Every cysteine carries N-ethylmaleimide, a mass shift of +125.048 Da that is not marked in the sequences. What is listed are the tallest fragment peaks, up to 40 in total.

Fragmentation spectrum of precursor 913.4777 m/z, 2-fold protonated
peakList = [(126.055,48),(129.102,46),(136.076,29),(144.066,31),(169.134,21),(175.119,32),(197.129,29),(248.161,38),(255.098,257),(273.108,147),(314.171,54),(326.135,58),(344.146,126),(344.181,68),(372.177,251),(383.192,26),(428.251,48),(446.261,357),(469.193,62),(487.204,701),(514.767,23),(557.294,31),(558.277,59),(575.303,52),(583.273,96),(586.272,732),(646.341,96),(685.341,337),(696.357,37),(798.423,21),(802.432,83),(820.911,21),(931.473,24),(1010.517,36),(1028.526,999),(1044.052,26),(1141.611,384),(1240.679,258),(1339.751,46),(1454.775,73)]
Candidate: [+42.0106]-TEVDVVLPEGVAEPTTK
Reliability: near certain
Precursor error: +2.8 ppm
Cleavages seen: 13 of 16
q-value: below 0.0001
Precursor neutral mass: 1824.941 Da
Order not shown by the fragments: G10-V11, P14-T15, T16-K17
Fragment matches: 129.102: y1-H2O; 144.066: b1; 248.161: y2; 255.098: b2-H2O; 273.108: b2; 314.171: int(VDV); 326.135: int(EVD-H2O); 344.146: int(EVD); 344.181: a3; 372.177: b3; 383.192: int(PEGV); 428.251: y4-H2O; 446.261: y4; 469.193: b4-H2O; 487.204: b4; 514.767: y10^2; 557.294: y5-H2O; 558.277: y5-NH3; 575.303: y5; 583.273: int(PEGVAE); 586.272: b5; 646.341: y6; 685.341: b6; 798.423: b7; 802.432: y8; 931.473: y9; 1010.517: y10-H2O; 1028.526: y10; 1141.611: y11; 1240.679: y12; 1339.751: y13; 1454.775: y14

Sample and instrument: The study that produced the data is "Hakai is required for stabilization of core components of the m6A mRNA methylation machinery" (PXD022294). Species sampled: Drosophila melanogaster. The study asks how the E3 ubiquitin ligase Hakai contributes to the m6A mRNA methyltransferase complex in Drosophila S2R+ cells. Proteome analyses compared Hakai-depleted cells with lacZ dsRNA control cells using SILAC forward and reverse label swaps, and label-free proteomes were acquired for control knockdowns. Experimental condition: strain: S2R+; material: cells; genotype: control knockdown (lacZ dsRNA). Proteolysis was carried out with trypsin. Tandem mass spectra were obtained on Q Exactive Plus by means of HCD fragmentation.